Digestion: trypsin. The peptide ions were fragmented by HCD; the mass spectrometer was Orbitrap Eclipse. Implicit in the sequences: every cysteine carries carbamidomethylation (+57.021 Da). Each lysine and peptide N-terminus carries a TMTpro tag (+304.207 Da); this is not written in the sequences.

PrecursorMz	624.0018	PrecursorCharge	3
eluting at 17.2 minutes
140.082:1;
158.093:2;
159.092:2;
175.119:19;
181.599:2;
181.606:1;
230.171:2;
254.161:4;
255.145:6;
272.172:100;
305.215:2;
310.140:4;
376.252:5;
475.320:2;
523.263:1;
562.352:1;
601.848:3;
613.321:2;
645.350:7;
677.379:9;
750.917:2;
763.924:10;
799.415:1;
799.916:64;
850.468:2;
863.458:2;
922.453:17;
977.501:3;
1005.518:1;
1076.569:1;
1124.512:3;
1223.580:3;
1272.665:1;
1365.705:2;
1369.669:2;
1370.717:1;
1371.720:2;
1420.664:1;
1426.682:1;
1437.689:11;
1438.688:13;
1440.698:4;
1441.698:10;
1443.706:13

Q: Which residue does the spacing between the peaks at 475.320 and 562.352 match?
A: The residue matching the gap of 87.032 is serine (S), residue mass 87.032.

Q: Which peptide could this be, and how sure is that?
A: AVSDWNVGRPPDPR 99%

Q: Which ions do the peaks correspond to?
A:
158.093,y1-17
159.092,W immonium
175.119,y1
254.161,y2-18
255.145,y2-17
272.172,y2
305.215,tag ion
310.140,internal PPD
376.252,b1
475.320,b2
562.352,b3
645.350,b9^2+
677.379,b4
799.916,b12^2+
863.458,b5
977.501,b6
1076.569,b7
1272.665,b9-17

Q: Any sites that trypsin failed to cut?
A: No missed sites.

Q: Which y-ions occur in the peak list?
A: y1 and y2.

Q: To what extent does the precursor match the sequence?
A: The m/z should be 624.0012 in theory, so the error is +1.0 ppm.

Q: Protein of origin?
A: Isoform 2 of Low molecular weight phosphotyrosine protein phosphatase (Acp1, Q9D358-2), residues 46 to 59; it is shared, with other genes numbering 1.